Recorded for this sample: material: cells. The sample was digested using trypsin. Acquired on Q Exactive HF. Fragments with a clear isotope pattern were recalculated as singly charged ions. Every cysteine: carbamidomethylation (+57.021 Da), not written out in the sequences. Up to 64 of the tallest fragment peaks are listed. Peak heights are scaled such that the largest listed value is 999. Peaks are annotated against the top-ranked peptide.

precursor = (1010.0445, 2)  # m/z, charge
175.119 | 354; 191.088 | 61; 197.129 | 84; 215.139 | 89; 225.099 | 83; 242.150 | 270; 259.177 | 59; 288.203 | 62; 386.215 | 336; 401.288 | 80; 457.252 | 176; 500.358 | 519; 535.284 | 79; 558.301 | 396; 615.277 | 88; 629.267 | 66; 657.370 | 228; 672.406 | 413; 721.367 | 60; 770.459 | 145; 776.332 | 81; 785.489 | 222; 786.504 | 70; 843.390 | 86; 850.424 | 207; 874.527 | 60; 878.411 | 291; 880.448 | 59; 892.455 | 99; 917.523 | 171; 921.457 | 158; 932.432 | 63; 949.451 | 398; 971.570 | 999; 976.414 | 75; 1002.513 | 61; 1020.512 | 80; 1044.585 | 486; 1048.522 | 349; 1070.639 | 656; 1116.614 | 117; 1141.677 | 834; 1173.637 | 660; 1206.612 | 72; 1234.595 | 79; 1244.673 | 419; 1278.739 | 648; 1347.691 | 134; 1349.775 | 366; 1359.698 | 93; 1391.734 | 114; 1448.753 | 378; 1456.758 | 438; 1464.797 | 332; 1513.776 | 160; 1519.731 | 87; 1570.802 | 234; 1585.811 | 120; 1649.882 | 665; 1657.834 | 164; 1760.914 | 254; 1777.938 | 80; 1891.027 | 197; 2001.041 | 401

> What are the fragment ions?
175.119 is y1, 242.150 is b3, 288.203 is y2, 401.288 is y3, 500.358 is y4, 672.406 is y6, 785.489 is y7, 850.424 is a9, 878.411 is b9, 921.457 is a10, 932.432 is b10-NH3, 949.451 is b10, 971.570 is y8, 1048.522 is b11, 1070.639 is y9, 1141.677 is y10, 1206.612 is a12, 1234.595 is b12, 1278.739 is y11, 1347.691 is b13, 1349.775 is y12, 1464.797 is y13, 1519.731 is b15, 1649.882 is y15, 1760.914 is y16-NH3, 1777.938 is y16, 1891.027 is y17

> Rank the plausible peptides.
GALQGQDAHAVWIGDVLIR [0.99]

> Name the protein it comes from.
FeS cluster assembly protein SufD (sufD, A0ABY3Z9H1), residues 272 to 290.

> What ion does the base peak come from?
m/z 971.570 is y8: the last 8 residues (WIGDVLIR), charge 1+.

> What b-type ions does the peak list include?
b3, b9, b10, b11, b12, b13 and b15.